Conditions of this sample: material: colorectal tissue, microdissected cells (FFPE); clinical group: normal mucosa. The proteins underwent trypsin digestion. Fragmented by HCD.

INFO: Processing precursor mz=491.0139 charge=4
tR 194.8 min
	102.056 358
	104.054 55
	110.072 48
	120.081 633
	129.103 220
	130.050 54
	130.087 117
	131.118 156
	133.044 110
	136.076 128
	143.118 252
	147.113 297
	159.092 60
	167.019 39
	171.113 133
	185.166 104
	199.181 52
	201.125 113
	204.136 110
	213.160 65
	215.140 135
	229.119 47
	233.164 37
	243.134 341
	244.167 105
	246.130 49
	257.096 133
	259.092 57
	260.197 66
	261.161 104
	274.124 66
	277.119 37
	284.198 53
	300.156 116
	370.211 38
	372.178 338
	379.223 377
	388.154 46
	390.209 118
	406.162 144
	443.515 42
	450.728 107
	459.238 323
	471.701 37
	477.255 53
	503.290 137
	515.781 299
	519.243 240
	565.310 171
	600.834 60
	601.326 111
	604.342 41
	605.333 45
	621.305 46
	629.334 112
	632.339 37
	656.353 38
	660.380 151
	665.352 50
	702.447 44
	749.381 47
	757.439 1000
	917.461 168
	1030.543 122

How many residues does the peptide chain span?
16 residues.

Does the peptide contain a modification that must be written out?
Yes, this peptide carries carbamidomethylation on C10.

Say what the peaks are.
147.113	y1
244.167	y2
660.380	y5
757.439	y6
379.223	y6 2+
917.461	y7
459.238	y7 2+
1030.543	y8
515.781	y8 2+
565.310	y9 2+
600.834	y10 2+
665.352	y11 2+
243.134	b2
372.178	b3
519.243	b4
632.339	b5
129.103	y1-H2O
130.087	y1-NH3
390.209	y3-NH3
450.728	y7-NH3 2+
656.353	y11-H2O 2+
215.140	a2
143.118	int(AV-CO)
171.113	int(AV)
185.166	int(VL-CO)
213.160	int(VL)
233.164	int(FL-CO)
246.130	int(LC(+57.02)-CO)
259.092	int(EE)
261.161	int(FL)
274.124	int(LC(+57.02))
277.119	int(EF)
284.198	int(AVL)
300.156	int(EAV)
388.154	int(EEF-H2O)
406.162	int(EEF)
102.056	imm(E)
120.081	imm(F)
133.044	imm(C(cam))
136.076	imm(Y)

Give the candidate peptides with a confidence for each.
IEEFLEAVLC(+57.02)PPRYPK
Confidence in the match: 99%
Not ruled out: none found

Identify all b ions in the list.
b2, b3, b4 and b5.